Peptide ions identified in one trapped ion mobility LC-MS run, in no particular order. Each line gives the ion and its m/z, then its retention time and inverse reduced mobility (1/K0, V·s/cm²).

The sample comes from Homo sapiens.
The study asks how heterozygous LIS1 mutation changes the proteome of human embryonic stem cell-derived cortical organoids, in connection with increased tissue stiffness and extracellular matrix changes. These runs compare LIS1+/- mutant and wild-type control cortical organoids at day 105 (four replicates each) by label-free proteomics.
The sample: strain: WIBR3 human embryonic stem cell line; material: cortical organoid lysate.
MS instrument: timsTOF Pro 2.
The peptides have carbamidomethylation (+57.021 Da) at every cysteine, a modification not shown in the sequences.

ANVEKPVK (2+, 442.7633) RT 3.7 min; 1/K0 = 0.753
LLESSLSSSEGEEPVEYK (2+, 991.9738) RT 45.8 min; 1/K0 = 1.101
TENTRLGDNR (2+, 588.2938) RT 7.7 min; 1/K0 = 0.854
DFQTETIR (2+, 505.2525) RT 26.2 min; 1/K0 = 0.814
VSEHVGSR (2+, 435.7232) RT 0.3 min; 1/K0 = 0.750
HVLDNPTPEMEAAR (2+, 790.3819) RT 29.8 min; 1/K0 = 0.986
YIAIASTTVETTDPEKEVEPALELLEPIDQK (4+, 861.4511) RT 86.0 min; 1/K0 = 1.020
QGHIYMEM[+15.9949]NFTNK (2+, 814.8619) RT 26.6 min; 1/K0 = 0.992
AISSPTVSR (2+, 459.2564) RT 13.1 min; 1/K0 = 0.770
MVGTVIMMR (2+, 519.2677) RT 44.3 min; 1/K0 = 0.827
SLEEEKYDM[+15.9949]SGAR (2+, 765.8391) RT 12.6 min; 1/K0 = 1.002
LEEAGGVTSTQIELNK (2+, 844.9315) RT 40.4 min; 1/K0 = 1.029
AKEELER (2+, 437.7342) RT 1.7 min; 1/K0 = 0.754
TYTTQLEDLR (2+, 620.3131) RT 38.8 min; 1/K0 = 0.912
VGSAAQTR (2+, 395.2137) RT 2.7 min; 1/K0 = 0.711
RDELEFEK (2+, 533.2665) RT 17.4 min; 1/K0 = 0.845
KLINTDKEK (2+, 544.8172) RT 3.7 min; 1/K0 = 0.852
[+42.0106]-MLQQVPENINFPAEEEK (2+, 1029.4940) RT 73.5 min; 1/K0 = 1.136
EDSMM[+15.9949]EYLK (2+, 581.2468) RT 33.4 min; 1/K0 = 0.885
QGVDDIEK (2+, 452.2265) RT 13.0 min; 1/K0 = 0.787
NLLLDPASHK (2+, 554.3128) RT 27.6 min; 1/K0 = 0.855
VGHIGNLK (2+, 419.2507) RT 8.3 min; 1/K0 = 0.737
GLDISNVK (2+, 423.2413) RT 25.7 min; 1/K0 = 0.747
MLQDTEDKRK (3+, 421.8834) RT 3.6 min; 1/K0 = 0.681
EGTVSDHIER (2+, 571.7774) RT 9.0 min; 1/K0 = 0.879
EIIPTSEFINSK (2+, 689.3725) RT 53.3 min; 1/K0 = 0.948
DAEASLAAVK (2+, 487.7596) RT 26.9 min; 1/K0 = 0.806
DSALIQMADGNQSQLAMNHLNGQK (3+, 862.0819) RT 54.2 min; 1/K0 = 0.964
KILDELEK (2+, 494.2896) RT 25.8 min; 1/K0 = 0.831
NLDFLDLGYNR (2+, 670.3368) RT 67.4 min; 1/K0 = 0.919
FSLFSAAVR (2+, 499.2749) RT 55.5 min; 1/K0 = 0.796
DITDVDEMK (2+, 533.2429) RT 29.3 min; 1/K0 = 0.831
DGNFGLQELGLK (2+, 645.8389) RT 62.2 min; 1/K0 = 0.932
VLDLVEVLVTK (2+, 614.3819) RT 75.9 min; 1/K0 = 0.924
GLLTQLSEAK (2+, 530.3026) RT 43.2 min; 1/K0 = 0.848
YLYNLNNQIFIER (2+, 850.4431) RT 63.3 min; 1/K0 = 1.035
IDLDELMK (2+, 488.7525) RT 57.2 min; 1/K0 = 0.813
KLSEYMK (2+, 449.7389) RT 10.0 min; 1/K0 = 0.791
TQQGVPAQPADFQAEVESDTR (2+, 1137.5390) RT 49.4 min; 1/K0 = 1.158
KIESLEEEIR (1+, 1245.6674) RT 29.7 min; 1/K0 = 1.520
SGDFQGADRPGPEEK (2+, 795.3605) RT 12.8 min; 1/K0 = 0.980
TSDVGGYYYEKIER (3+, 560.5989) RT 34.3 min; 1/K0 = 0.830
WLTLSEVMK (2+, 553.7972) RT 63.0 min; 1/K0 = 0.832
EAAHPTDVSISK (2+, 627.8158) RT 12.6 min; 1/K0 = 0.878
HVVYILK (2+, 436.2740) RT 23.0 min; 1/K0 = 0.828
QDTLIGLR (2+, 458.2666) RT 32.1 min; 1/K0 = 0.784
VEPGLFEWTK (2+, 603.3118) RT 57.6 min; 1/K0 = 0.869
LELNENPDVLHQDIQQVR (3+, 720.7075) RT 51.5 min; 1/K0 = 0.892
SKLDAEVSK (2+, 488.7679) RT 7.2 min; 1/K0 = 0.784
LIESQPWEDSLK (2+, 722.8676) RT 49.6 min; 1/K0 = 0.970
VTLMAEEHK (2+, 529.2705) RT 12.3 min; 1/K0 = 0.854
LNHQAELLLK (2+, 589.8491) RT 28.1 min; 1/K0 = 0.944
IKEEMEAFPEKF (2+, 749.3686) RT 46.8 min; 1/K0 = 0.965
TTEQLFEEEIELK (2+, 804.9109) RT 62.7 min; 1/K0 = 1.005
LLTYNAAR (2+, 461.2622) RT 20.9 min; 1/K0 = 0.810
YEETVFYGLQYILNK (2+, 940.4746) RT 84.7 min; 1/K0 = 1.149
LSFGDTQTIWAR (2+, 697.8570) RT 58.2 min; 1/K0 = 0.950
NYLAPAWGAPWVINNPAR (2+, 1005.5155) RT 74.8 min; 1/K0 = 1.109
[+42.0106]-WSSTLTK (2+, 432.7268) RT 19.1 min; 1/K0 = 0.745
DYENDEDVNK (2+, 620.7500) RT 11.6 min; 1/K0 = 0.869
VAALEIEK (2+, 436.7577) RT 25.8 min; 1/K0 = 0.775
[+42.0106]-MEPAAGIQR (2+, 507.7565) RT 36.5 min; 1/K0 = 0.845
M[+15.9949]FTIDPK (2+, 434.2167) RT 26.7 min; 1/K0 = 0.777
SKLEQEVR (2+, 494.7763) RT 6.8 min; 1/K0 = 0.811
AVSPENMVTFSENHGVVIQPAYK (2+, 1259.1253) RT 58.5 min; 1/K0 = 1.248
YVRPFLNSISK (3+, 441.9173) RT 36.1 min; 1/K0 = 0.709
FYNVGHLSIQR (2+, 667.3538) RT 38.9 min; 1/K0 = 0.957
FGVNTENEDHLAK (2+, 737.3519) RT 23.0 min; 1/K0 = 1.002
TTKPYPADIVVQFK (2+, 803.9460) RT 49.3 min; 1/K0 = 1.042